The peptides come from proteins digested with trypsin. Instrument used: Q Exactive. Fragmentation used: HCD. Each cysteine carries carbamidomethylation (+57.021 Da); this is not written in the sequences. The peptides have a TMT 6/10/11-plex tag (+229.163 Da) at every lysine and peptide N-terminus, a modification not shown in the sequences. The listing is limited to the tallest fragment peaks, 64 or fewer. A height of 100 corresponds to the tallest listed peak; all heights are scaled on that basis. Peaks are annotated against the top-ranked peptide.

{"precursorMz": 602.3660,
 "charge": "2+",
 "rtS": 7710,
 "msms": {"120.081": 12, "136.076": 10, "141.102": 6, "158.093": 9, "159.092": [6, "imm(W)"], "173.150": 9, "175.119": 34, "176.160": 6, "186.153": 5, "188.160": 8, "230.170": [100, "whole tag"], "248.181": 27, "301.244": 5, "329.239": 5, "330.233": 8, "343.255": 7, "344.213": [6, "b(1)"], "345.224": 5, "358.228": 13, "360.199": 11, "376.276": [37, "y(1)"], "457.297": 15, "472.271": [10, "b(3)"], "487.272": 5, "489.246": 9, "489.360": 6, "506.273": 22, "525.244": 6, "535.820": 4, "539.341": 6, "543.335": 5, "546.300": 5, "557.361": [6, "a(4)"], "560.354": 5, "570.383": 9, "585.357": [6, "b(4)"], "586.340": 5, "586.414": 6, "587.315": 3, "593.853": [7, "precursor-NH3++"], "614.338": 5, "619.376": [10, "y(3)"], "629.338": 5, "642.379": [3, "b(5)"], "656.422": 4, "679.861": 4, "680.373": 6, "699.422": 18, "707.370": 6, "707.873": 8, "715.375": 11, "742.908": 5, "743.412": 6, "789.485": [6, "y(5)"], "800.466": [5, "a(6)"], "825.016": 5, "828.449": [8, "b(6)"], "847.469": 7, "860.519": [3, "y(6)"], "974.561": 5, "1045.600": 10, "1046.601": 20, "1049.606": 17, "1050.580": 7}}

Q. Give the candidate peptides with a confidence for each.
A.
  NAGIGWK [0.99]

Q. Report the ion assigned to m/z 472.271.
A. m/z 472.271: b(3), the first 3 residues (NAG), charge 1+.

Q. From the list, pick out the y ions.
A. y1, y3, y5 and y6.

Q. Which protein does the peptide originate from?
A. Forkhead box protein J2 (FOXJ2, Q9P0K8), residues 105 to 111.